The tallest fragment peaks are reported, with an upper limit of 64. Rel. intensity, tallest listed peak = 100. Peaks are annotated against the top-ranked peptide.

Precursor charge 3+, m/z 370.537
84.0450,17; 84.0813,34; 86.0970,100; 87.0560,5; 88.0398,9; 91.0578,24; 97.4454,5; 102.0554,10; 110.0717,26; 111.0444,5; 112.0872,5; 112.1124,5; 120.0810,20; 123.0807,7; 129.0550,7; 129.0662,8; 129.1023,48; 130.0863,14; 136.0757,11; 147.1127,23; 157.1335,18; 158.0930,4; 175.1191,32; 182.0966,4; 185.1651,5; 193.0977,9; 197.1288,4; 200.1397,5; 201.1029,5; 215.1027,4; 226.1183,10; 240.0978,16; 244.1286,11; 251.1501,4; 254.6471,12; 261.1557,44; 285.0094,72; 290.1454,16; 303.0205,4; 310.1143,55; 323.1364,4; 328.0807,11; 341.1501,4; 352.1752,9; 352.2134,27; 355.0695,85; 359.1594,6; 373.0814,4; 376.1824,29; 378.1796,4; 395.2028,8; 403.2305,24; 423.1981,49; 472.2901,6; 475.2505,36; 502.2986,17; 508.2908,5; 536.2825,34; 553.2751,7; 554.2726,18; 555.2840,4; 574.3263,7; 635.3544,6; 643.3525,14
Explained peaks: {"immonium K-NH3": 84.0813, "immonium L/I": 86.0970, "immonium N": 87.0560, "a1": 88.0398, "immonium H": 110.0717, "y1-H2O": 129.1023, "y1-NH3": 130.0863, "y1": 147.1127, "y2-NH3": 244.1286, "y2": 261.1557, "b3": 310.1143, "y3-NH3": 359.1594, "y3": 376.1824, "a4": 395.2028, "b4": 423.1981, "y4": 475.2505, "a5": 508.2908, "b5": 536.2825, "b6": 635.3544}
Sequences that fit:
1. N[Deamidated]GHIIVVDNK: 95%
PTMs: deamidation on N1 | Molecular formula: C48H80N14O16 | Monoisotopic mass: 1108.5877 Da | Bonds covered: 7 of 9 | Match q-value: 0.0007 | Order not shown by the fragments: N1-H3

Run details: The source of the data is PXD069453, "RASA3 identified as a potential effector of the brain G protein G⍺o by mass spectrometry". The origin of the sample is Mus musculus. Digestion was done with trypsin. Data were collected with HCD fragmentation on Q Exactive Plus.